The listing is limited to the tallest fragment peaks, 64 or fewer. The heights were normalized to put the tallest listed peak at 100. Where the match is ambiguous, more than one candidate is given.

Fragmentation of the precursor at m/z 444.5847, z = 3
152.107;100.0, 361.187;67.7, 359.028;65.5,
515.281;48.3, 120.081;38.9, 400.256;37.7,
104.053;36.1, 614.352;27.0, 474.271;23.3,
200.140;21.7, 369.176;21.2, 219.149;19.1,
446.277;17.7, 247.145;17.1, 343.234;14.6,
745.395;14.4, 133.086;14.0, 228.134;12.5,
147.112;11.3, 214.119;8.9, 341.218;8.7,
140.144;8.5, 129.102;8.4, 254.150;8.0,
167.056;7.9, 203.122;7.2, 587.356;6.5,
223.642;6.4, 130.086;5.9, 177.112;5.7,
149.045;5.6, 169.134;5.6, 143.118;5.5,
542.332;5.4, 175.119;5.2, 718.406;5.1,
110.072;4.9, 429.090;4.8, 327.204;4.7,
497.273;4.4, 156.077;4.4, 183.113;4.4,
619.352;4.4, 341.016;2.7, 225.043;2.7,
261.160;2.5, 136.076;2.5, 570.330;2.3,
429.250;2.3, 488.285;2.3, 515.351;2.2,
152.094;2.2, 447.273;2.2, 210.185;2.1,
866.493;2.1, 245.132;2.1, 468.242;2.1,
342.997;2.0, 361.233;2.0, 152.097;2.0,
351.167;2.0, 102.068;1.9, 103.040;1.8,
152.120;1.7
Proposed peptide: FVNILMVDGK[+68.0262]K
Match confidence: confident, 99%
Modifications: crotonylation on K10; Calculated mass: 1330.7319 Da; Share of listed intensity explained: 61%; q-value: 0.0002; From protein: Small ribosomal subunit protein uS7 (rpsG, P66607); Measured neutral mass: 1330.732 Da; Order not fixed by the main ion series: F1-V2
Fragment assignments:
152.107;100.0 [n/a], 361.187;67.7 [b3], 359.028;65.5 [n/a],
515.281;48.3 [y4], 120.081;38.9 [F immonium], 400.256;37.7 [y3],
104.053;36.1 [M immonium], 614.352;27.0 [y5], 474.271;23.3 [b4],
200.140;21.7 [int(NI-CO)], 369.176;21.2 [int(DGK[+68.0262])], 219.149;19.1 [a2],
446.277;17.7 [a4], 247.145;17.1 [b2], 343.234;14.6 [y2],
745.395;14.4 [y6], 133.086;14.0 [n/a], 228.134;12.5 [int(NI)],
147.112;11.3 [y1], 214.119;8.9 [int(VN)], 341.218;8.7 [int(NIL)],
140.144;8.5 [n/a], 129.102;8.4 [y1-H2O], 254.150;8.0 [int(GK[+68.0262])],
167.056;7.9 [n/a], 203.122;7.2 [n/a], 587.356;6.5 [b5],
223.642;6.4 [n/a], 130.086;5.9 [y1-NH3], 177.112;5.7 [n/a],
149.045;5.6 [n/a], 169.134;5.6 [n/a], 143.118;5.5 [n/a],
542.332;5.4 [n/a], 175.119;5.2 [n/a], 718.406;5.1 [n/a],
110.072;4.9 [n/a], 429.090;4.8 [n/a], 327.204;4.7 [int(VNI)],
497.273;4.4 [y4-H2O], 156.077;4.4 [n/a], 183.113;4.4 [n/a],
619.352;4.4 [n/a], 341.016;2.7 [n/a], 225.043;2.7 [n/a],
261.160;2.5 [n/a], 136.076;2.5 [n/a], 570.330;2.3 [b5-NH3],
429.250;2.3 [n/a], 488.285;2.3 [n/a], 515.351;2.2 [n/a],
152.094;2.2 [n/a], 447.273;2.2 [n/a], 210.185;2.1 [n/a],
866.493;2.1 [n/a], 245.132;2.1 [int(LM)], 468.242;2.1 [int(VDGK[+68.0262])],
342.997;2.0 [n/a], 361.233;2.0 [n/a], 152.097;2.0 [n/a],
351.167;2.0 [n/a], 102.068;1.9 [n/a], 103.040;1.8 [n/a],
152.120;1.7 [n/a]

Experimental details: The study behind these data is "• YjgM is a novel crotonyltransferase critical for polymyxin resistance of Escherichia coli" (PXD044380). Derived from Escherichia coli. Sample details: material: whole-cell protein; genotype: wild type; extract: crotonyl-lysine peptide enrichment. Digest: trypsin. Spectra were recorded on Q Exactive using HCD fragmentation.